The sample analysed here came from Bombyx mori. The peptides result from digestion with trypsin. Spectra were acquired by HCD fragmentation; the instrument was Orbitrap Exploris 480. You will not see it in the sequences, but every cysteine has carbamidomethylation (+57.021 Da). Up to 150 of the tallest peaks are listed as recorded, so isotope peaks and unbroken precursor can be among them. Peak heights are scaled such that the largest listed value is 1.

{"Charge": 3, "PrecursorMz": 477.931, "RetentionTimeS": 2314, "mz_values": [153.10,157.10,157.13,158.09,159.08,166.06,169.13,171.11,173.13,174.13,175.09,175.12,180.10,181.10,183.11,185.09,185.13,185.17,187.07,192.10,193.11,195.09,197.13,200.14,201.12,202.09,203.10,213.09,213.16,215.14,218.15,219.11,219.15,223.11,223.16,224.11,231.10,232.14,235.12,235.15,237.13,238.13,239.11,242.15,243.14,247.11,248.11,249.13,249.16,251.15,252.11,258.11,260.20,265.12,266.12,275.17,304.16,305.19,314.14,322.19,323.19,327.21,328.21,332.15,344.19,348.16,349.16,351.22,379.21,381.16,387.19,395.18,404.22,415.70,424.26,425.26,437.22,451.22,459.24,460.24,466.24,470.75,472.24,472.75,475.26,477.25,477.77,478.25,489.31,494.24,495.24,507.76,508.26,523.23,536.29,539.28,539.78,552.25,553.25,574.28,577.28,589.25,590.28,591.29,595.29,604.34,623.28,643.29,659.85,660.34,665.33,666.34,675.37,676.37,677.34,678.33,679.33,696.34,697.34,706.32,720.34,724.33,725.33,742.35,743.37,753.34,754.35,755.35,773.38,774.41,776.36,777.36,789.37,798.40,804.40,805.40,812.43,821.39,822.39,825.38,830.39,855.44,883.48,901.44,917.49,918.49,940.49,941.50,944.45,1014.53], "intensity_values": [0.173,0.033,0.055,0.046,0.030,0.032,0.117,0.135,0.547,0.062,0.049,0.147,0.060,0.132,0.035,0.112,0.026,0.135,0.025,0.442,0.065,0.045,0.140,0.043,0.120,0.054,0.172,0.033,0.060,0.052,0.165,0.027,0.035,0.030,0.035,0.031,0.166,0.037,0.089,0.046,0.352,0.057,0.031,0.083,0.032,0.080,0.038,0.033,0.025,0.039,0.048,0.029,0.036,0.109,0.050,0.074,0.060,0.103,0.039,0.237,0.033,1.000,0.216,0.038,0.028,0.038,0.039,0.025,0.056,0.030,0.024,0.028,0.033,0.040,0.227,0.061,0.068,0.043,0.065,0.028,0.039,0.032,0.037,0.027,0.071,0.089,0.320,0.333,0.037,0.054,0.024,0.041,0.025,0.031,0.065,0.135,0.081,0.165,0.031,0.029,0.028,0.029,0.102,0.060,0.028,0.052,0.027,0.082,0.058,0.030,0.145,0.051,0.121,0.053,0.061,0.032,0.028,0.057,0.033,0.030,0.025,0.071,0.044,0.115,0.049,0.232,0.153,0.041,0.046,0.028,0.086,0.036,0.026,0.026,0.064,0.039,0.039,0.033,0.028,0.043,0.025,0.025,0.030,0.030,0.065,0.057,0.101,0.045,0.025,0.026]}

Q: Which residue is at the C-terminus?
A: Lysine, K.

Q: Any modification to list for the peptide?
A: No reportable modification.

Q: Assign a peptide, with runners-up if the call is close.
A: LGAIHGAHADAISAK, 0.99

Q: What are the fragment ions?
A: 218.15 (y2); 305.19 (y3); 489.31 (y5); 604.34 (y6); 675.37 (y7); 812.43 (y8); 883.48 (y9); 940.49 (y10); 470.75 (y10++); 539.28 (y11++); 659.85 (y14++); 171.11 (b2); 242.15 (b3); 379.21 (b8++); 472.24 (b10++); 1014.53 (b11); 507.76 (b11++); 200.14 (y2-H2O); 201.12 (y2-NH3); 153.10 (b2-H2O); 219.15 (y2 isotope); 472.75 (b10++ isotope); 508.26 (b11++ isotope); 539.78 (y11++ isotope); 676.37 (y7 isotope); 941.50 (y10 isotope)

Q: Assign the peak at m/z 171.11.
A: That peak, m/z 171.11, is b2: the first 2 residues (LG), charge 1+.

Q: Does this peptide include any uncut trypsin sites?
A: None were missed.

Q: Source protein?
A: Spectrin alpha chain (A0A8R2C711), residues 325 to 339; the same sequence is also encoded elsewhere (other genes: 4).